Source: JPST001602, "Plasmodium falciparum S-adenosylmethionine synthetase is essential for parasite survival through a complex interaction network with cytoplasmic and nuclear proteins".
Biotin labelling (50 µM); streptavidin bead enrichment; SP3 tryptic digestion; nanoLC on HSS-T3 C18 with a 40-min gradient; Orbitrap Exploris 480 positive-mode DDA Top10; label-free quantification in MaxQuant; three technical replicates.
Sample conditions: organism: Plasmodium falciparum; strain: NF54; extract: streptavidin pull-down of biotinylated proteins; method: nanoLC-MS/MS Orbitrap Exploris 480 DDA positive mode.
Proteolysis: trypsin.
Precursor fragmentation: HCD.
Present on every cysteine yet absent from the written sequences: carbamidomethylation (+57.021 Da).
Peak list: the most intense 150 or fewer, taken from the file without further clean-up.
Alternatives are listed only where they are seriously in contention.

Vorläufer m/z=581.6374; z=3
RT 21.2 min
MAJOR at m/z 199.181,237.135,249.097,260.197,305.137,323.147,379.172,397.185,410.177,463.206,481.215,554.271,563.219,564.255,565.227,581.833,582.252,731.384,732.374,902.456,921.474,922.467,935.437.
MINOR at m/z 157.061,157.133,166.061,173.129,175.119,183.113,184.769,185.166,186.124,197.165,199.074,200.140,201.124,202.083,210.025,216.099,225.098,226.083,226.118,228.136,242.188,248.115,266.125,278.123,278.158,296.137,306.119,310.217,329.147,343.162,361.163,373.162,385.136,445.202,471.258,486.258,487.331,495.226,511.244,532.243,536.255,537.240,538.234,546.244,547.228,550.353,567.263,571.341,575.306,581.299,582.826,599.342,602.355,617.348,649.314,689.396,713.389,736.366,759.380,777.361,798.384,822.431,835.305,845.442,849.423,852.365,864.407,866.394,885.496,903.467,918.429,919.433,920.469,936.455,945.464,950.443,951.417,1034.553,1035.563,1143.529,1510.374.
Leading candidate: LDKELNQGNEDNIIK
Conf.: probable
PTMs: none | Molecular formula: C73H123N21O28 | Precursor error: +3.3 ppm | Cleavages seen: 9 of 14 | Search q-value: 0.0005 | Order taken from the database: L1-E4, N12-I13, I14-K15
Explained peaks: 201.12 [a2] | 242.19 [y2-H2O] | 260.20 [y2] | 486.26 [b4] | 487.33 [y4] | 599.34 [b5] | 602.36 [y5] | 713.39 [b6] | 731.38 [y6] | 845.44 [y7] | 902.46 [y8] | 903.47 [y8 13C]